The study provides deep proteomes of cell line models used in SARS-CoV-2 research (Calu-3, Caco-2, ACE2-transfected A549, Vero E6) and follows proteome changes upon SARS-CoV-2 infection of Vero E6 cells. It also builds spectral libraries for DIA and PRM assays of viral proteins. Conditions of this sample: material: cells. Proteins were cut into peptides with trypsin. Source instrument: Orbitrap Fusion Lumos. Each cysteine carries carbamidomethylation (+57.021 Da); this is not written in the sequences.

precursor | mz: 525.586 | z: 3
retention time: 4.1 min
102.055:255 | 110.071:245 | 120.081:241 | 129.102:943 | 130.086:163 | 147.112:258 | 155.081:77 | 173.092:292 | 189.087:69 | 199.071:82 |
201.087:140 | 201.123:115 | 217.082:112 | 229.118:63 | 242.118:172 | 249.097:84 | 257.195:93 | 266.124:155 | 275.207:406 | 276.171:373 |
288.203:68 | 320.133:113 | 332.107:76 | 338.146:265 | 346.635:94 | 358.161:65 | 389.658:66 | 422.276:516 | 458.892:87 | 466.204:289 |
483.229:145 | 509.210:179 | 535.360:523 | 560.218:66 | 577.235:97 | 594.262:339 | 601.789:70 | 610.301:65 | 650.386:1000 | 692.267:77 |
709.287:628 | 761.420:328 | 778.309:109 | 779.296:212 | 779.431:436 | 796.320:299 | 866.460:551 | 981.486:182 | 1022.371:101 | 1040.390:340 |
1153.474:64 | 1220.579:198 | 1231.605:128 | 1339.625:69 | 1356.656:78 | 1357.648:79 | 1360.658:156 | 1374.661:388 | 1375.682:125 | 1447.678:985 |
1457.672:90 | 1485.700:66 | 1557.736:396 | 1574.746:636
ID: AEHQQDSEDLFKK, confident
Calculated mass: 1573.7372 Da
Share of listed intensity explained: 83%
Backbone bonds with an ion: 11 of 12
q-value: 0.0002
Measured neutral mass: 1573.736 Da
What each peak is: y1+ 147.112, y2+ 275.207, y3+ 422.276, y4+ 535.360, y5+ 650.386, y6+ 779.431, y7+ 866.460, y8+ 981.486, y11+ 1374.661, y11+++ 458.892, b2+ 201.087, b3+ 338.146, b4+ 466.204, b5+ 594.262, b6+ 709.287, b7+ 796.320, b9+ 1040.390, b10+ 1153.474, b10++ 577.235, y1-H2O+ 129.102, y1-NH3+ 130.086, y2-H2O+ 257.195, y6-H2O+ 761.420, y10-NH3+ 1220.579, y10-H2O++ 610.301, y11-H2O+ 1356.656, y12-H2O+ 1485.700, b3-H2O+ 320.133, b6-NH3+ 692.267, b6-NH3++ 346.635, b7-H2O+ 778.309, b7-NH3+ 779.296, b7-H2O++ 389.658, b9-H2O+ 1022.371, a2+ 173.092, parent+ 1574.746, internal SE-CO 189.087, internal SE-H2O 199.071, internal DL-CO 201.123, internal SE 217.082, internal DL 229.118, internal HQ 266.124, internal FK 276.171, internal DSE 332.107, internal EDL 358.161, internal HQQD 509.210, E immonium 102.055, H immonium 110.071, F immonium 120.081, y11-H2O+ 13C 1357.648